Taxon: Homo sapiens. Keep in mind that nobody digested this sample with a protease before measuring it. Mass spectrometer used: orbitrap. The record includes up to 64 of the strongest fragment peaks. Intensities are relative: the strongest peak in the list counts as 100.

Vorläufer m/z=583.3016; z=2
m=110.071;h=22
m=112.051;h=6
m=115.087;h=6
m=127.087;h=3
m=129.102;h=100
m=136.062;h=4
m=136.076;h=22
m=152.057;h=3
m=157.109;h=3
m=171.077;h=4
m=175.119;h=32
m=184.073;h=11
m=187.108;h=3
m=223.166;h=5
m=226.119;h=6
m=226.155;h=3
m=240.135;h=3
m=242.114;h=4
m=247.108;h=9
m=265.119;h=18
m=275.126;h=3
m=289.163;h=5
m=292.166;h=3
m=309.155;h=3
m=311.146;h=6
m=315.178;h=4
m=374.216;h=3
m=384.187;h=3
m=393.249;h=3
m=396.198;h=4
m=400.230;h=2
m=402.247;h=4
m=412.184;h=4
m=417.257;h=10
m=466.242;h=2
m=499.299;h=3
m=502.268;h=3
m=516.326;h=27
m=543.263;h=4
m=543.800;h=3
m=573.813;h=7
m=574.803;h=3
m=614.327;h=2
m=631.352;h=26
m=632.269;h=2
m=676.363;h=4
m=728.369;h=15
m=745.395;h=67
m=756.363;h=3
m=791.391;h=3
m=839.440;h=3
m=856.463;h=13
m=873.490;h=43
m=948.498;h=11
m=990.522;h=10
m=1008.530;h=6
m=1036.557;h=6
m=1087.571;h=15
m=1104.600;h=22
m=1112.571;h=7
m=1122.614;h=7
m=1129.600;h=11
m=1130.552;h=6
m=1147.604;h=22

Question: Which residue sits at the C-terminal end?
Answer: R (arginine).

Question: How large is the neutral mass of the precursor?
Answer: (m/z − 1.00728) × 2 = 1164.589 Da.

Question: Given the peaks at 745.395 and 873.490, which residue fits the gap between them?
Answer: Difference 128.095, in line with lysine (K) (residue mass 128.095).

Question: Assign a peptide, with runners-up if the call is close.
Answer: EYKNDVKNR
Est. probability: 99%

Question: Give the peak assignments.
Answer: 175.119 -> y1, 289.163 -> y2, 417.257 -> y3, 516.326 -> y4, 631.352 -> y5, 745.395 -> y6, 873.490 -> y7, 1036.557 -> y8, 157.109 -> y1-H2O, 400.230 -> y3-NH3, 499.299 -> y4-NH3, 614.327 -> y5-NH3, 728.369 -> y6-NH3, 856.463 -> y7-NH3, 632.269 -> b5-H2O, 265.119 -> a2, 292.166 -> int(YK), 136.076 -> imm(Y)

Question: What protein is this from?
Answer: Lupus La protein (SSB, P05455), residues 103 to 111.

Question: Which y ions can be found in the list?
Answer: y1, y2, y3, y4, y5, y6, y7 and y8.

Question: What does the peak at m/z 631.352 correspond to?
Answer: m/z 631.352 is y5: the last 5 residues (DVKNR), charge 1+.